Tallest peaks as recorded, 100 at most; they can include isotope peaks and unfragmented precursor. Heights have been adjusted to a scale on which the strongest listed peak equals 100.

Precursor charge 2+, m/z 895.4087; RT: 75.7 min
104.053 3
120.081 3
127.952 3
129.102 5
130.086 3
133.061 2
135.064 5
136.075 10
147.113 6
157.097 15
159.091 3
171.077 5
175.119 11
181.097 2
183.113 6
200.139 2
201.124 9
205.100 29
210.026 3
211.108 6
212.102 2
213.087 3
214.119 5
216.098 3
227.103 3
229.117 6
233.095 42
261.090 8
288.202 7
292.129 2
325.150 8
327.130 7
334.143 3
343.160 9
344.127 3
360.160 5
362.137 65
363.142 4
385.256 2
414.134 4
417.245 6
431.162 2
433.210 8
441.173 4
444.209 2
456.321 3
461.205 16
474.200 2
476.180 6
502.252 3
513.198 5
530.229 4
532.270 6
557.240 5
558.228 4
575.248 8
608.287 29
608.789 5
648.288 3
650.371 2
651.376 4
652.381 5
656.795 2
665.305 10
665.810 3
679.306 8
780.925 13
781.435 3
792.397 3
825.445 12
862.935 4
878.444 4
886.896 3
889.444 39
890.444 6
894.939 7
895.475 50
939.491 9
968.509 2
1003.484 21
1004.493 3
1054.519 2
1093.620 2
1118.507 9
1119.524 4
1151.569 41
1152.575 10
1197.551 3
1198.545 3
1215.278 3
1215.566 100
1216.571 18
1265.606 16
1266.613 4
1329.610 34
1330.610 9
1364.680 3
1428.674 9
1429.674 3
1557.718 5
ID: TMEVNPDNPIM(+15.99)DELR, high, 99%
PTMs: oxidation on M11; Formula: C73H120N20O28S2; Theoretical neutral mass: 1788.8022 Da; Error: +0.3 ppm; Bonds covered: 13 of 14; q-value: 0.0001; From protein: Histidine kinase/HSP90-like ATPase domain-containing protein (AXG93_4689s1050, A0A176WK91); Location: 608-622; Taxon: Marchantia polymorpha; Neutral mass: 1788.803 Da
Fragment ions: 104.053 (immonium M), 175.119 (y1), 201.124 (internal EV-CO), 205.100 (a2), 211.108 (internal EV-H2O), 212.102 (internal NP), 213.087 (internal PD), 214.119 (internal VN), 229.117 (internal EV), 233.095 (b2), 261.090 (internal ME), 288.202 (y2), 325.150 (internal EVN-H2O), 327.130 (internal NPD), 334.143 (a3), 343.160 (internal EVN), 344.127 (b3-H2O), 360.160 (internal MEV), 362.137 (b3), 363.142 (b3+i), 417.245 (y3), 433.210 (a4), 441.173 (internal NPDN), 461.205 (b4), 474.200 (internal MEVN), 532.270 (y4), 557.240 (b5-H2O), 575.248 (b5), 608.287 (y10^2), 608.789 (y10^2+i), 656.795 (y11-NH3^2), 665.305 (y11^2), 665.810 (y11^2+i), 679.306 (y5), 792.397 (y6), 825.445 (y7-CH4SO), 886.896 (precursor-NH3^2), 889.444 (y7), 890.444 (y7+i), 939.491 (y8-CH4SO), 1003.484 (y8), 1004.493 (y8+i), 1054.519 (y9-CH4SO), 1118.507 (y9), 1151.569 (y10-CH4SO), 1152.575 (y10-CH4SO+i), 1197.551 (y10-H2O), 1198.545 (y10-H2O+i), 1215.566 (y10), 1216.571 (y10+i), 1265.606 (y11-CH4SO), 1266.613 (y11-CH4SO+i), 1329.610 (y11), 1330.610 (y11+i), 1364.680 (y12-CH4SO), 1428.674 (y12), 1429.674 (y12+i), 1557.718 (y13)

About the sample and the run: Organism: Marchantia polymorpha. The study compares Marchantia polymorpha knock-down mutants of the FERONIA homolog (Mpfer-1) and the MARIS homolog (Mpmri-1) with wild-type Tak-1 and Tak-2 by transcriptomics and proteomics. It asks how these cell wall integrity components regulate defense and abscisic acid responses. Conditions of this sample: run type: fraction series; material: thallus with rhizoids; pooled conditions: Tak-1, Tak-2, Mpfer-1, Mpmri-1; extract: strong cation exchange fractionation; fraction: SCX fraction 5. Peptides were generated by digestion with trypsin. Spectra were recorded on Q Exactive Plus using HCD fragmentation.